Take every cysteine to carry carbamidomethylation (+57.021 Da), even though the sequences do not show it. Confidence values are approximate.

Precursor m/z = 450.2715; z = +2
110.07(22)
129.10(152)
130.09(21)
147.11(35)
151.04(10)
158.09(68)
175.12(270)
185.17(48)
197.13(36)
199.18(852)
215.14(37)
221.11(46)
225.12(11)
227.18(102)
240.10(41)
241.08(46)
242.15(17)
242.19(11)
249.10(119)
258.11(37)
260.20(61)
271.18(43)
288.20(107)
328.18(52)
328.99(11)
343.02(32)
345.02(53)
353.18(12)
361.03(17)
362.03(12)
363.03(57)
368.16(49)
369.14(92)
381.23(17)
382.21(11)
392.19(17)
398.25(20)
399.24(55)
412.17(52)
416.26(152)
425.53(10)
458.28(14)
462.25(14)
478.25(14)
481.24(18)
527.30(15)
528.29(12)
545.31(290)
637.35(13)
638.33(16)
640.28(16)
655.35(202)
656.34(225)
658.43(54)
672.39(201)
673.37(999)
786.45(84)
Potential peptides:
#1 LLQEQLR, 50%
#2 LIQEQLR, 50%
The sequence fits with Ile and with Leu.
Identified fragments under the best match: y1-NH3 (158.09), y1 (175.12), a2 (199.18), b2 (227.18), internal-QE-H2O (240.10), internal-LQ (242.15), internal-QE (258.11), y2-NH3 (271.18), y2 (288.20), y5-H2O(2+) (328.18), y3-H2O (398.25), y3-NH3 (399.24), y3 (416.26), y4-H2O (527.30), y4 (545.31), y5-H2O (655.35), y5-NH3 (656.34), y5 (673.37), y6 (786.45)

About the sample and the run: Species of origin: Homo sapiens. Enzymatic digestion was performed using trypsin. Fragmentation type: HCD.